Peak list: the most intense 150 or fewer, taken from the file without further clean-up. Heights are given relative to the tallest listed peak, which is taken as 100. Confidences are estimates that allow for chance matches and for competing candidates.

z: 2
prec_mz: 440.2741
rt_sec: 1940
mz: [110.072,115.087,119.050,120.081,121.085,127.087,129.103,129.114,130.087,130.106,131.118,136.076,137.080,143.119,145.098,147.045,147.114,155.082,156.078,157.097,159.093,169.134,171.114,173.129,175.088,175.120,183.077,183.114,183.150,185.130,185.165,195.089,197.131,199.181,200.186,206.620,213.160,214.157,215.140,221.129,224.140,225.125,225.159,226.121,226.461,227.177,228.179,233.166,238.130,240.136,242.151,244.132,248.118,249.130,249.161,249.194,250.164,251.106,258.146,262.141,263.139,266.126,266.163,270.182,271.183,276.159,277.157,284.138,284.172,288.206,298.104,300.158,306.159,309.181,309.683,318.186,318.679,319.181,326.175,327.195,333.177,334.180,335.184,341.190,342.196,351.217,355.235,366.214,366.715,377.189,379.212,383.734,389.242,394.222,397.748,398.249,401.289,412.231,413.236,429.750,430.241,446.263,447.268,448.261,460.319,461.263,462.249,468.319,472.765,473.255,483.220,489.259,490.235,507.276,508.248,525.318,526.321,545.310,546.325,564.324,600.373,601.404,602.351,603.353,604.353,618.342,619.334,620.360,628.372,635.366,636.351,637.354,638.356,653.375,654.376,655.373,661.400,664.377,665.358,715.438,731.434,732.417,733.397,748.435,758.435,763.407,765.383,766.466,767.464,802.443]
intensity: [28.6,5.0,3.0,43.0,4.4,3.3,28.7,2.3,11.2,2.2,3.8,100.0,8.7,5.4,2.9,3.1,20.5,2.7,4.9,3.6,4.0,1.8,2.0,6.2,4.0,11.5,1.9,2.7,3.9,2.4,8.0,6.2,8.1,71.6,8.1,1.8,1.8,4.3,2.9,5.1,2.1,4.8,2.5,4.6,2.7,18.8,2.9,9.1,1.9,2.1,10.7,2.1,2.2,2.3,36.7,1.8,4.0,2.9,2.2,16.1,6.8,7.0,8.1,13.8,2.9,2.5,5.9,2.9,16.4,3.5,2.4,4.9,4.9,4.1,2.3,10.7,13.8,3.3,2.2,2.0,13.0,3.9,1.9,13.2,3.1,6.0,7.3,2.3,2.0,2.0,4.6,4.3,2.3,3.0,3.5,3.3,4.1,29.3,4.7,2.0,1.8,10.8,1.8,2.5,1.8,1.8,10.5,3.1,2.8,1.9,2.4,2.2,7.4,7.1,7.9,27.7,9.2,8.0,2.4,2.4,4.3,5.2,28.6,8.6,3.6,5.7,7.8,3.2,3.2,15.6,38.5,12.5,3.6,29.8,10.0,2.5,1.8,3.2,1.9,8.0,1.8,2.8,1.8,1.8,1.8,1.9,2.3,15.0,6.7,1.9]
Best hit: LLQIAGHK, 0.99
Formula: C40H70N12O10; Calculated mass: 878.5338 Da; Error: -0.2 ppm; Intensity explained: 41%; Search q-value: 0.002; Residues the ladder does not order: none
Fragment annotation:
m/z 110.072: imm(H)
m/z 129.103: y1-H2O
m/z 130.087: y1-NH3
m/z 130.106: y1-H2O 13C
m/z 147.114: y1
m/z 199.181: a2
m/z 200.186: a2 13C
m/z 206.620: y4++
m/z 227.177: b2
m/z 228.179: b2 13C
m/z 242.151: int(IAG)
m/z 266.126: int(AGH)
m/z 266.163: y2-H2O
m/z 284.172: y2
m/z 318.679: y6-NH3++
m/z 319.181: y6-NH3++ 13C
m/z 327.195: y6++
m/z 341.190: y3
m/z 342.196: y3 13C
m/z 355.235: b3
m/z 379.212: int(IAGH)
m/z 383.734: y7++
m/z 394.222: y4-H2O
m/z 412.231: y4
m/z 413.236: y4 13C
m/z 468.319: b4
m/z 525.318: y5
m/z 526.321: y5 13C
m/z 636.351: y6-NH3
m/z 637.354: y6-NH3 13C
m/z 638.356: y6-NH3 13C2
m/z 653.375: y6
m/z 654.376: y6 13C
m/z 655.373: y6 13C2
m/z 766.466: y7
m/z 767.464: y7 13C

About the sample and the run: Digestion of the proteins employed trypsin. Fragmentation by HCD.